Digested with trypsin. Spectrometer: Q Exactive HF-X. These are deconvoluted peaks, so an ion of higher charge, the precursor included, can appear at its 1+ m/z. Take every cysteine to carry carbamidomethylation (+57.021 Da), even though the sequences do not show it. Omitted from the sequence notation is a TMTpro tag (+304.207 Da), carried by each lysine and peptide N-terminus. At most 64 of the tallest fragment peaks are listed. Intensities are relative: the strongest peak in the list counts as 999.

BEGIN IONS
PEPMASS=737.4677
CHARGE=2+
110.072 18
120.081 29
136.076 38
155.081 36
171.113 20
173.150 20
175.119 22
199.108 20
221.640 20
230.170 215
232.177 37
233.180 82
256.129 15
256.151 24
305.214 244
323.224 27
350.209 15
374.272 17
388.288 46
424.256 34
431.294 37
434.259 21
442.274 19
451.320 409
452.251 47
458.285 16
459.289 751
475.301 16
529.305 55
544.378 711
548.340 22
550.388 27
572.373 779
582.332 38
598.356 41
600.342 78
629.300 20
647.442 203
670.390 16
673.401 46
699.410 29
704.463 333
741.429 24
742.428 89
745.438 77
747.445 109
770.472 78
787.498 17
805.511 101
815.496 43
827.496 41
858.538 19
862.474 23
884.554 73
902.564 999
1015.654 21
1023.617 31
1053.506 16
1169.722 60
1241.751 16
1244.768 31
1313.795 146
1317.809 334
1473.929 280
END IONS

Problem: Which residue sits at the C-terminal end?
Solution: K, that is, lysine.

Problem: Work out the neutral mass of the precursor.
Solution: It is 1472.921 Da, since (m/z − 1.00728) × 2 gives that value.

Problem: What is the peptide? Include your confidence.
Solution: PGIPTGPVK
Match probability: 0.99
Alternatives: none

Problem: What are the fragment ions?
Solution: {"451.320": "y1 +K", "550.388": "y2 +V", "647.442": "y3 +P", "704.463": "y4 +G", "805.511": "y5 +T", "902.564": "y6 +P", "1015.654": "y7 +I", "459.289": "b2 +PG", "572.373": "b3 +I", "770.472": "b5 +PT", "827.496": "b6 +G", "1023.617": "b8 +PV", "787.498": "y5-H2O", "884.554": "y6-H2O", "374.272": "a1", "431.294": "a2", "544.378": "a3", "1473.929": "precursor", "155.081": "int GP", "171.113": "int GI", "199.108": "int PT", "256.129": "int PTG", "452.251": "int PTGPV", "305.214": "whole tag"}

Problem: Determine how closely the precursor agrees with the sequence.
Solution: Calculated m/z: 737.4679; error: -0.2 ppm.

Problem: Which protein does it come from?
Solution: Titin (TTN, A0A9F5I8Y1), residues 19370 to 19378.